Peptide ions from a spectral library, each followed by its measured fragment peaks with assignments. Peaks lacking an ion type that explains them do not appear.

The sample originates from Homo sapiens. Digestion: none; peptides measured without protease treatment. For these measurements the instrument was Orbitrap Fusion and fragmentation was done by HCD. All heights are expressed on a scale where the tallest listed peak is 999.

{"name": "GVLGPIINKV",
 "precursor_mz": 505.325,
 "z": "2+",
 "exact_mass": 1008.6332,
 "peak_list": [[84.081, 173, "K-NH3 immonium"], [86.096, 999, "L/I immonium"], [118.086, 108, "y1"], [127.087, 73, "int(GP-CO)"], [129.102, 817, "a2"], [143.118, 32, "int(LG-CO)"], [155.082, 118, "int(GP)"], [157.097, 287, "b2"], [171.113, 48, "int(LG)"], [183.149, 192, "int(PI-CO)"], [200.140, 33, "int(IN-CO)"], [211.144, 97, "int(PI)"], [228.135, 54, "int(IN)"], [243.146, 106, "int(NK)"], [246.182, 129, "y2"], [268.166, 121, "int(LGP)"], [270.182, 156, "b3"], [299.208, 54, "a4"], [324.229, 31, "int(PII)"], [327.203, 151, "b4"], [342.227, 219, "y6++"], [343.198, 35, "y3-NH3"], [356.230, 44, "int(INK)"], [360.225, 169, "y3"], [370.737, 38, "y7++"], [381.250, 46, "int(LGPI)"], [427.280, 385, "y8++"], [438.272, 46, "b9-NH3++"], [446.785, 62, "b9++"], [456.283, 34, "y4-NH3"], [473.309, 137, "y4"], [496.814, 42, "prec-NH3++"], [537.341, 43, "b6"], [566.368, 46, "int(PIINK)"], [586.393, 47, "y5"], [650.424, 61, "b7"], [683.445, 380, "y6"], [723.440, 36, "y7-NH3"], [736.471, 31, "a8"], [740.467, 609, "y7"], [764.467, 38, "b8"], [853.550, 310, "y8"], [892.562, 32, "b9"]]}
Conf.: 0.99

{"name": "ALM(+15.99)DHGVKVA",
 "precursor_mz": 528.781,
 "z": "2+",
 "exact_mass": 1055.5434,
 "peak_list": [[84.081, 526, "K-NH3 immonium"], [86.096, 671, "L/I immonium"], [110.071, 966, "H immonium"], [157.134, 999, "a2"], [185.129, 314, "b2"], [189.124, 386, "y2"], [294.156, 143, "int(HGV)"], [317.218, 209, "y3"], [436.719, 153, "y8++"], [475.250, 156, "b9-H2O++"], [484.256, 615, "b9++"], [493.260, 151, "y9++"], [519.772, 214, "prec-H2O++"], [577.273, 176, "b6-CH4SO"], [584.250, 135, "b5"], [610.367, 236, "y6"], [641.271, 220, "b6"], [676.341, 276, "b7-CH4SO"], [712.345, 241, "a7"], [740.339, 679, "b7"], [804.436, 170, "b8-CH4SO"], [808.432, 140, "y8-CH4SO"], [868.433, 445, "b8"], [872.428, 224, "y8"]]}
Conf.: 0.99

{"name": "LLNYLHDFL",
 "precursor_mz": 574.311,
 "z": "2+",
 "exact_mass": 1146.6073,
 "peak_list": [[86.096, 999, "L/I immonium"], [110.071, 299, "H immonium"], [120.080, 163, "F immonium"], [132.102, 95, "y1"], [136.075, 114, "Y immonium"], [199.180, 687, "a2"], [223.155, 54, "int(LH-CO)"], [227.175, 312, "b2"], [228.134, 88, "int(LN)"], [251.150, 71, "int(LH)"], [253.093, 216, "int(HD)"], [341.217, 122, "b3"], [366.178, 73, "int(LHD)"], [391.198, 52, "int(LNY)"], [400.160, 47, "int(HDF)"], [508.765, 63, "b8++"], [513.246, 69, "y4-H2O"], [528.256, 62, "int(NYLH)"], [531.256, 225, "y4"], [644.342, 75, "y5"], [807.403, 88, "y6"], [904.427, 67, "y7-NH3"], [921.446, 510, "y7"], [1016.516, 61, "b8"], [1034.529, 68, "y8"]]}
Conf.: 0.99